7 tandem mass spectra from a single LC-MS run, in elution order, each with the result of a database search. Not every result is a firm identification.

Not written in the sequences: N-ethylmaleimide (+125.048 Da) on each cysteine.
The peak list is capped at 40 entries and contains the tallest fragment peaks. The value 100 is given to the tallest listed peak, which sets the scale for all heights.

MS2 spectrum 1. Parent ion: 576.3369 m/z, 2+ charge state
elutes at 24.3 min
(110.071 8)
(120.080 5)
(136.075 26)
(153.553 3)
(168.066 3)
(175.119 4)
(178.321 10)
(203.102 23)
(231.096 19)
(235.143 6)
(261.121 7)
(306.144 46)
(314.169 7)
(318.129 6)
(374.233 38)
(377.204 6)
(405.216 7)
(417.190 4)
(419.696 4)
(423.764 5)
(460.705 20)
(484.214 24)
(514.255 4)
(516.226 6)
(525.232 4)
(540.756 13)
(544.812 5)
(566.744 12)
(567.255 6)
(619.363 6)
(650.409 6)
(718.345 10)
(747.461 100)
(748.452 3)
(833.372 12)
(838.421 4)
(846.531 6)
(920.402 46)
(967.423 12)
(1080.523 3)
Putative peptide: AAYVPPHLRK
Confidence: very likely, 85%
Elemental formula: C54H86N16O12
Calculated monoisotopic mass: 1150.6611 Da
Measured neutral mass: 1150.659 Da
Order not fixed by the main ion series: A1-Y3, P6-K10
Fragment annotation:
110.071 → imm(H)
136.075 → imm(Y)
306.144 → b3
374.233 → y6^2+
405.216 → b4
423.764 → y7^2+
650.409 → y5
747.461 → y6
846.531 → y7

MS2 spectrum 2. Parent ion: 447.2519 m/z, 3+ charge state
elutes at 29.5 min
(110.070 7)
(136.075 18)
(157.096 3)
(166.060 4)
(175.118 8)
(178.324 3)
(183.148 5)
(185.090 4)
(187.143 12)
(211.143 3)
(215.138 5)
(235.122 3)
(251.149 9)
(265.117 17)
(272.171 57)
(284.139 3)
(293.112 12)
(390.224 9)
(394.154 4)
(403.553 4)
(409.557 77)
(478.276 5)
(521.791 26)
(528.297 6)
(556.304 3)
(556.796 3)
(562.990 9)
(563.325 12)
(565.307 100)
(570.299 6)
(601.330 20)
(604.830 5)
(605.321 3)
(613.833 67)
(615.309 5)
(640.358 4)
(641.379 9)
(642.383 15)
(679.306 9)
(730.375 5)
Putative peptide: LPSSANLTRPQR
Confidence: very likely, 95%
Elemental formula: C56H98N20O18
Calculated monoisotopic mass: 1338.7368 Da
Measured neutral mass: 1338.734 Da
Order not fixed by the main ion series: A5-N6, L7-Q11
Fragment annotation:
157.096 → internal PS-CO
175.118 → y1
183.148 → a2
185.090 → internal PS
187.143 → internal LT-CO
211.143 → b2
215.138 → internal LT
409.557 → y11^3+
478.276 → y8^2+
521.791 → y9^2+
556.304 → y10-H2O^2+
556.796 → y10-NH3^2+
565.307 → y10^2+
570.299 → b6
604.830 → y11-H2O^2+
605.321 → y11-NH3^2+
613.833 → y11^2+
640.358 → y5-NH3

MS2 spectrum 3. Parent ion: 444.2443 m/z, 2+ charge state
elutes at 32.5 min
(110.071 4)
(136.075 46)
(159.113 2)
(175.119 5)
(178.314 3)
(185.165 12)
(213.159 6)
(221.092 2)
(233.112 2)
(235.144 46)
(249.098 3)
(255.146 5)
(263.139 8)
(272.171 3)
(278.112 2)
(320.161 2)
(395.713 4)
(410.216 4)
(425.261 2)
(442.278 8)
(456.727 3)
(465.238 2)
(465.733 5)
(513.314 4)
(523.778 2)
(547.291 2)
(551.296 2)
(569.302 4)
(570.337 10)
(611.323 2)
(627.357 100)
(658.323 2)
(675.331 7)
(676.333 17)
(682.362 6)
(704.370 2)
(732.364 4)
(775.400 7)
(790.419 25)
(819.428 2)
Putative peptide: unassigned
Measured neutral mass: 886.474 Da
Part of the spectrum fits: VREPSYVQHAADHLR, 4+, precursor 445.23. Ions: y1 175.119, y3 425.261, b5 569.302, y5 611.323, y6 682.362, b6 732.364, y7 819.428

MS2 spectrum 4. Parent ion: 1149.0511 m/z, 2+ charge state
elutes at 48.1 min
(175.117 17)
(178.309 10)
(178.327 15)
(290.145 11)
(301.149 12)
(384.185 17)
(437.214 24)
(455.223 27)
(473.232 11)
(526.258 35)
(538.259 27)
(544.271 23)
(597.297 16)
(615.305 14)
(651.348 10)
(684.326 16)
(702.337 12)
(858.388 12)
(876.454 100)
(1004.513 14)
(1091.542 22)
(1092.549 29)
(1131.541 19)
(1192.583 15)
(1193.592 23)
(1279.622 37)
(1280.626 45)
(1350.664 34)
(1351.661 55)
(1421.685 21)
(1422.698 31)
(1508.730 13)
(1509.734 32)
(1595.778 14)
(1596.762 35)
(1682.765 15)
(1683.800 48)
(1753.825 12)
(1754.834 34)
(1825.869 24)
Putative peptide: SAAATAAASSSAASTSQPQLTFDR
Confidence: near certain, 99%
Elemental formula: C94H153N29O38
Calculated monoisotopic mass: 2296.0931 Da
Measured neutral mass: 2296.088 Da
Order not fixed by the main ion series: S1-A4, T5-A6, P18-Q19
Fragment annotation:
175.117 → y1
290.145 → y2
301.149 → b4
384.185 → b5-H2O
437.214 → y3
455.223 → b6-H2O
473.232 → b6
526.258 → b7-H2O
538.259 → y4
544.271 → b7
597.297 → b8-H2O
615.305 → b8
651.348 → y5
684.326 → b9-H2O
702.337 → b9
858.388 → b11-H2O
876.454 → y7
1004.513 → y8
1091.542 → y9
1092.549 → y9 isotope
1192.583 → y10
1279.622 → y11
1280.626 → y11 isotope
1350.664 → y12
1351.661 → y12 isotope
1421.685 → y13
1422.698 → y13 isotope
1508.730 → y14
1595.778 → y15
1682.765 → y16
1753.825 → y17

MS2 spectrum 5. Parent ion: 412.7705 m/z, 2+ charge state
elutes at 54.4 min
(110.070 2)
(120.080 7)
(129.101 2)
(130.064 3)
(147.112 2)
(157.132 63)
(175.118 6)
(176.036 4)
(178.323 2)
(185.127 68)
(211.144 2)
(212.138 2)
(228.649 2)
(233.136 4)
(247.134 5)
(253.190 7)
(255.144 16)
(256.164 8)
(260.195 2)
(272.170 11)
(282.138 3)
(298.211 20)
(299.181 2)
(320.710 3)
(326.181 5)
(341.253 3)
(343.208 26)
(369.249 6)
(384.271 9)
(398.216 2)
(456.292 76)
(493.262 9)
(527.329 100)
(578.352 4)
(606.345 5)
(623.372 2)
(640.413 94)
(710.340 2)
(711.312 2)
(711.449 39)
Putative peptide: LALALAPR
Confidence: near certain, 98%
Elemental formula: C38H69N11O9
Calculated monoisotopic mass: 823.5280 Da
Measured neutral mass: 823.526 Da
Order not fixed by the main ion series: none
Fragment annotation:
157.132 → a2
175.118 → y1
185.127 → b2
228.649 → y4^2+
255.144 → y2-NH3
256.164 → internal ALA
272.170 → y2
298.211 → b3
320.710 → y6^2+
326.181 → y3-NH3
341.253 → a4
343.208 → y3
369.249 → b4
456.292 → y4
527.329 → y5
640.413 → y6
711.449 → y7

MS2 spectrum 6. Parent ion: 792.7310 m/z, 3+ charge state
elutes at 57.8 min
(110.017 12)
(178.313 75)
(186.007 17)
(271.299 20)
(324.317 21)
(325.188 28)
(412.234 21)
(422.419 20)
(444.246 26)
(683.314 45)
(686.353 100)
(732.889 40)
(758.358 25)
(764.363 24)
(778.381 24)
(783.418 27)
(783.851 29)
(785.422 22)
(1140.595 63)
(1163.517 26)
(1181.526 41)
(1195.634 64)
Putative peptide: HGLPTEESAASTPAEIVPGPPYR
Confidence: toss-up, 60%
Measured neutral mass: 2375.171 Da
Fragment annotation:
686.353 → y6
785.422 → y7
1163.517 → b12-H2O
1181.526 → b12
1195.634 → y11

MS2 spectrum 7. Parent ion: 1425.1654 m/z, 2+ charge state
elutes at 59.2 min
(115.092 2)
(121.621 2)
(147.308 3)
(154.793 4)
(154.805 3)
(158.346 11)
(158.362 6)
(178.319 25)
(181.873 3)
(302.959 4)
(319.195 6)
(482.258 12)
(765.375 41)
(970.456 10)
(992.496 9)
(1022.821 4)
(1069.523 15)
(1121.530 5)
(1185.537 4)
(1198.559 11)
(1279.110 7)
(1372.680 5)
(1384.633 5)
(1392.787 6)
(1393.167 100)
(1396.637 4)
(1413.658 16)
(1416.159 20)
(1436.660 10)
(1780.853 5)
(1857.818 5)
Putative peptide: YEGIQLEHVETNPM[+15.9949]AEGGLPADYTAK
Confidence: very likely, 90%
Elemental formula: C124H189N31O44S
Calculated monoisotopic mass: 2848.3225 Da
Measured neutral mass: 2848.316 Da
Order not fixed by the main ion series: Y1-E2, G3-H8, T11-N12, P13-A15, G17-L19, P20-D22, T24-K26
Fragment annotation:
319.195 → y3
482.258 → y4
765.375 → y7
970.456 → b8
992.496 → y10
1069.523 → b9
1121.530 → y11
1185.537 → y22-NH3^2+
1198.559 → b10
1279.110 → y24^2+
1393.167 → p-CH4SO^2+
1396.637 → b12-NH3
1413.658 → b12
1416.159 → p-H2O^2+
1436.660 → y14
1857.818 → b16

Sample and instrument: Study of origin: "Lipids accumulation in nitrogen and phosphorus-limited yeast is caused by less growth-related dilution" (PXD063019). Organisms in this study: Yarrowia lipolytica and Rhodotorula toruloides. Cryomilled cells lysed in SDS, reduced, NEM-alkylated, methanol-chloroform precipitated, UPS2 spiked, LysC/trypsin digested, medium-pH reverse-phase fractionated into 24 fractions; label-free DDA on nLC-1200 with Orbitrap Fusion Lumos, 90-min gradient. Recorded for this sample: strain: IFO0880; material: cells; method: label-free data-dependent acquisition, Orbitrap Fusion Lumos. Proteins were proteolysed with trypsin. Fragmentation | HCD.